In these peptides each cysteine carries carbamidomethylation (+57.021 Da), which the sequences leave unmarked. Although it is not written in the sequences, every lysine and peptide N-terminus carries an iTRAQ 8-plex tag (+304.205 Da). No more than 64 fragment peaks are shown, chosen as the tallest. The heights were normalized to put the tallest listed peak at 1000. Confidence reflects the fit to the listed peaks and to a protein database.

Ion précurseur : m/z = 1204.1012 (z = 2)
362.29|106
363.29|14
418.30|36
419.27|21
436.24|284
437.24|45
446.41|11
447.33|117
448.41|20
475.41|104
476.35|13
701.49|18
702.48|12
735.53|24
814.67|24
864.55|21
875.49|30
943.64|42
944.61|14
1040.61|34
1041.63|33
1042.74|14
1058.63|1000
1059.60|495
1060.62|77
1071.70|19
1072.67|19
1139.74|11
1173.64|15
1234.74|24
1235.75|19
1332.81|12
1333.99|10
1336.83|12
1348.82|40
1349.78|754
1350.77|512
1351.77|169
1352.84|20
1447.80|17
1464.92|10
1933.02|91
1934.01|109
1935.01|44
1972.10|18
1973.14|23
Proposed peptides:
1) GIPELEQYDPPELADSSSR (0.99)
Molecular formula: C97[13C]7H163N26[15N]O38
Precursor mass error: +0.9 ppm
Share of listed intensity explained: 87%
Backbone bonds with an ion: 11 of 18
Protein: N-terminal kinase-like protein (Scyl1, Q5M9F8)
Position in protein: 177-195
Observed mass: 2406.188 Da
Interpreted peaks:
362.29|106 (b1+)
363.29|14 (b1+ isotope)
418.30|36 (y4-H2O+)
419.27|21 (?)
436.24|284 (y4+)
437.24|45 (y4+ isotope)
446.41|11 (?)
447.33|117 (a2+)
448.41|20 (?)
475.41|104 (b2+)
476.35|13 (b2+ isotope)
701.49|18 (b4+)
702.48|12 (?)
735.53|24 (y7+)
814.67|24 (b5+)
864.55|21 (y8+)
875.49|30 (?)
943.64|42 (b6+)
944.61|14 (?)
1040.61|34 (y10-H2O+)
1041.63|33 (?)
1042.74|14 (?)
1058.63|1000 (y10+)
1059.60|495 (y10+ isotope)
1060.62|77 (?)
1071.70|19 (b7+)
1072.67|19 (?)
1139.74|11 (?)
1173.64|15 (?)
1234.74|24 (b8+)
1235.75|19 (b8+ isotope)
1332.81|12 (?)
1333.99|10 (?)
1336.83|12 (?)
1348.82|40 (?)
1349.78|754 (b9+)
1350.77|512 (b9+ isotope)
1351.77|169 (?)
1352.84|20 (?)
1447.80|17 (?)
1464.92|10 (?)
1933.02|91 (y17+)
1934.01|109 (y17+ isotope)
1935.01|44 (?)
1972.10|18 (b15+)
1973.14|23 (b15+ isotope)

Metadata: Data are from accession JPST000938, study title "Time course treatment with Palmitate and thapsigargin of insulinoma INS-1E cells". The biological material was derived from Rattus rattus. Experimental condition: material: INS-1E insulinoma cells; strain: INS-1E. Proteins were proteolysed with trypsin. Acquisition details: instrument LTQ Orbitrap Velos, fragmentation CID. Fragment tolerance: 0.5 m/z.